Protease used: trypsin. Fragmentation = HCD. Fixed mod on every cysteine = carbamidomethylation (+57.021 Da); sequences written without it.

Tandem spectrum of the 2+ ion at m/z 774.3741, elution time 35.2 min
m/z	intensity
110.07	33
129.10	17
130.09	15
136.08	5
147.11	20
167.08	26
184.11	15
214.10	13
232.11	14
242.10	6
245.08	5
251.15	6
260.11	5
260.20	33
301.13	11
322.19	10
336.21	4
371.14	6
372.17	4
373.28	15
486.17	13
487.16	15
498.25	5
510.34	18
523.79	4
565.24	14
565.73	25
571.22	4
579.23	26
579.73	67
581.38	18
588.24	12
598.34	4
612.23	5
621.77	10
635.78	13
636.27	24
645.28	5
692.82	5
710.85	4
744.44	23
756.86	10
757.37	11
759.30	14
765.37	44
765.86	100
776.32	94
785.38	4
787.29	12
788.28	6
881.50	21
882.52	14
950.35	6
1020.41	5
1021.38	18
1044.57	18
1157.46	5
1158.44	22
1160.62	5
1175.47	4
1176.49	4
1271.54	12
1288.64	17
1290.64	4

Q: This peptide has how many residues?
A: Its length is 12 residues.

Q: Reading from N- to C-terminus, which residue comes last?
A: It is lysine (K).

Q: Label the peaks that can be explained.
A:
- y1, 147.11
- y2, 260.20
- y3, 373.28
- y4, 510.34
- y5, 581.38
- y6, 744.44
- y7, 881.50
- y8, 1044.57
- y10, 1288.64
- b2, 260.11
- b9, 1175.47
- b9++, 588.24
- y1-H2O, 129.10
- y1-NH3, 130.09
- b2-H2O, 242.10
- b3-H2O, 371.14
- b4-H2O, 486.17
- b4-NH3, 487.16
- b7-NH3, 950.35
- b8-H2O, 1020.41
- b8-NH3, 1021.38
- b9-H2O, 1157.46
- b9-NH3, 1158.44
- b9-H2O++, 579.23
- b9-NH3++, 579.73
- b10-H2O++, 635.78
- b10-NH3++, 636.27
- b11-NH3++, 692.82
- a2, 232.11
- precursor-H2O++, 765.37
- precursor-NH3++, 765.86
- ED internal, 245.08
- HL internal, 251.15
- YH internal, 301.13
- AHL internal, 322.19
- HYA internal, 372.17
- imm H, 110.07
- imm Y, 136.08

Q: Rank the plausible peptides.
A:
#1 QMEDYHYAHLIK (0.99)

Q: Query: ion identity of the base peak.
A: Peak at m/z 765.86, assigned precursor-NH3++: the whole peptide after loss of ammonia.

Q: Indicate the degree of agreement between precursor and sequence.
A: Error +6.3 ppm vs. calculated m/z 774.3692.